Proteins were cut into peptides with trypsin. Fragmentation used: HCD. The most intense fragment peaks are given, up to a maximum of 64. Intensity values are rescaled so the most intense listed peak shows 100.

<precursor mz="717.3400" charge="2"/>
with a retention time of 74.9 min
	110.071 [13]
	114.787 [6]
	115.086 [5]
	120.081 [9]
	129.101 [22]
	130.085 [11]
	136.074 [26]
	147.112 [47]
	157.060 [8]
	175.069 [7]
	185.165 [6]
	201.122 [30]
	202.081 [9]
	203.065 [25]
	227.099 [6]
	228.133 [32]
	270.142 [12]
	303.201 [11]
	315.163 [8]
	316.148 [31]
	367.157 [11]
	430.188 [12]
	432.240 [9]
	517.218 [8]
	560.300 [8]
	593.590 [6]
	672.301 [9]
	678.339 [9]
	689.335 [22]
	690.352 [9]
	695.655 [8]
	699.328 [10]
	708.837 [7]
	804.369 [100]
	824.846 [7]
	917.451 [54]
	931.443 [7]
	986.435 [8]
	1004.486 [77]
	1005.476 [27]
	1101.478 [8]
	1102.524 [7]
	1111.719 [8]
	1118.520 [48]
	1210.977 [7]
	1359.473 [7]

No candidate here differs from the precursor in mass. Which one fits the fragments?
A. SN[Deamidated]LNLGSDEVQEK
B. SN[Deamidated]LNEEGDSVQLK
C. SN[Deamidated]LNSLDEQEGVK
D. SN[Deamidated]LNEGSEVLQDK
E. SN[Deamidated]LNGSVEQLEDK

Candidate C. Looking at matched b and y ions, we get 6 for A, 6 for B, 13 for C, 6 for D and 6 for E.

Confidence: 99%
Ion assignments: 129.101 is y1-H2O, 130.085 is y1-NH3, 147.112 is y1, 175.069 is a2, 201.122 is internal-SL, 202.081 is internal-NS, 203.065 is b2, 228.133 is internal-LN, 303.201 is y3, 315.163 is internal-LNS, 316.148 is b3, 430.188 is b4, 432.240 is y4, 517.218 is b5, 560.300 is y5, 689.335 is y6, 804.369 is y7, 917.451 is y8, 1004.486 is y9, 1101.478 is y10-NH3, 1118.520 is y10